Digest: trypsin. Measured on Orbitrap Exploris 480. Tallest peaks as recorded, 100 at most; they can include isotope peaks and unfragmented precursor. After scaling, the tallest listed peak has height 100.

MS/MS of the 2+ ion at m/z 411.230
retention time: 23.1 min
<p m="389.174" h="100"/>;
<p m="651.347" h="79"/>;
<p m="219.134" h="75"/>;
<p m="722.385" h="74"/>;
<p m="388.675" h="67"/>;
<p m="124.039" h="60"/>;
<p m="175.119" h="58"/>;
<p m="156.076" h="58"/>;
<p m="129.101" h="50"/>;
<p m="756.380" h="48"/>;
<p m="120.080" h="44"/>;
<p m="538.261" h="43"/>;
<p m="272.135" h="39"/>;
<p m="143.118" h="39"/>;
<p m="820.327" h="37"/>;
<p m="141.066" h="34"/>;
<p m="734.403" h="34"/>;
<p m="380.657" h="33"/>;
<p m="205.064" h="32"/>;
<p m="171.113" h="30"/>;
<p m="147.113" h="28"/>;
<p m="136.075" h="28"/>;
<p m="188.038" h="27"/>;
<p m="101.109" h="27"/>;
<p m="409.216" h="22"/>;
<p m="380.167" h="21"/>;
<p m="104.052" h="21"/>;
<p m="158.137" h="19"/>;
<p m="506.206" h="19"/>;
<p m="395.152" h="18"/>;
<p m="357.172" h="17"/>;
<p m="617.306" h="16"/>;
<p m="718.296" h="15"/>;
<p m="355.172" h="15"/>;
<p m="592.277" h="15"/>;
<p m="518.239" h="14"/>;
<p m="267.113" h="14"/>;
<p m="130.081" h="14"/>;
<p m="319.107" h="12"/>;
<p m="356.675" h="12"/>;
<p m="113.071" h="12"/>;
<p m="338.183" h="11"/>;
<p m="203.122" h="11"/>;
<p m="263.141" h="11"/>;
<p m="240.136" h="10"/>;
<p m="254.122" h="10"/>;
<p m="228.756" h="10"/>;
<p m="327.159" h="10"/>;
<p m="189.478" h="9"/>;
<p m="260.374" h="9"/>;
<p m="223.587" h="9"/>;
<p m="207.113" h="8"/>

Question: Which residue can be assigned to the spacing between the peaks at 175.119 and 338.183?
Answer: A difference of 163.064 is observed; it matches tyrosine (Y), residue mass 163.063.

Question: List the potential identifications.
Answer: VALEAYR - 99%

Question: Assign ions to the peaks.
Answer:
136.075 → imm. Y
143.118 → a(2)
171.113 → b(2)
175.119 → y(1)
338.183 → y(2)
409.216 → y(3)
538.261 → y(4)
651.347 → y(5)
722.385 → y(6)

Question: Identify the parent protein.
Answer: Histone H2B 1.2 (EOD39_10632, A0A662YVI2, Acipenser ruthenus), residues 63 to 69.